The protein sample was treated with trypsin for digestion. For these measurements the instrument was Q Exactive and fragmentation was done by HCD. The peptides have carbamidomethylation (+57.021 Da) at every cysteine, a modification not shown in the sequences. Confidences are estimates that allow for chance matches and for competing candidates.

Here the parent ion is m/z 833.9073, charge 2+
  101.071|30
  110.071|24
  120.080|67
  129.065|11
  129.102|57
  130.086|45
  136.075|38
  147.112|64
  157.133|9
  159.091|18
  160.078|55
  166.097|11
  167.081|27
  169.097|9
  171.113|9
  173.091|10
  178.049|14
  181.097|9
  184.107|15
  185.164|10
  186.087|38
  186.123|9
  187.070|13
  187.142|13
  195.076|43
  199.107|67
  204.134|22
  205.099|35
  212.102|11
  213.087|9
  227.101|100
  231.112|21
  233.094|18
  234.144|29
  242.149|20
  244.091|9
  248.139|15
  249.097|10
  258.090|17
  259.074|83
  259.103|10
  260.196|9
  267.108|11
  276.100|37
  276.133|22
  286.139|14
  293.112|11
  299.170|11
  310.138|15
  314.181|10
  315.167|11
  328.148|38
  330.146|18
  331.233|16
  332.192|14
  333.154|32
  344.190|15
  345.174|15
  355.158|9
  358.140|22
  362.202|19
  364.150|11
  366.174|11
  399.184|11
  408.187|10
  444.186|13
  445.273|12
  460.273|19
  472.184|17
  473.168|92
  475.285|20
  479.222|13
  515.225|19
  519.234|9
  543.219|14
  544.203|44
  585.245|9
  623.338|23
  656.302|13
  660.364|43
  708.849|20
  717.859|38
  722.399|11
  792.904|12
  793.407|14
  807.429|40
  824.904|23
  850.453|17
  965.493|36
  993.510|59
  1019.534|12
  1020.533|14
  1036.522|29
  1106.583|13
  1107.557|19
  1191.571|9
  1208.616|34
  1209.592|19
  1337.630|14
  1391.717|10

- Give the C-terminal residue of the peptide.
  It is lysine (K).

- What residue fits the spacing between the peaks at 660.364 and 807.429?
  The step is 147.065; phenylalanine (F) has residue mass 147.068 and matches it.

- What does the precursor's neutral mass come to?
  With 1.00728 as the proton mass, (m/z − 1.00728) × 2 = 1665.800 Da.

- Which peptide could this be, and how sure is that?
  QM[Oxidation]VDAIWFGQLQSK
Assignment confidence: high

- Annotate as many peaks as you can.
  [(101.071, "a1"), (120.080, "immonium F"), (129.102, "y1-H2O"), (130.086, "y1-NH3"), (147.112, "y1"), (159.091, "immonium W"), (212.102, "b2-CH4SO"), (234.144, "y2"), (258.090, "b2-H2O"), (259.074, "b2-NH3"), (276.100, "b2"), (286.139, "int VDA"), (299.170, "int GQL"), (333.154, "int FGQ"), (344.190, "y3-H2O"), (345.174, "y3-NH3"), (358.140, "b3-NH3"), (362.202, "y3"), (472.184, "b4-H2O"), (473.168, "b4-NH3"), (475.285, "y4"), (519.234, "int WFGQ"), (543.219, "b5-H2O"), (544.203, "b5-NH3"), (656.302, "b6-H2O"), (660.364, "y6"), (807.429, "y7"), (824.904, "prec-H2O++"), (993.510, "y8"), (1106.583, "y9"), (1391.717, "y12")]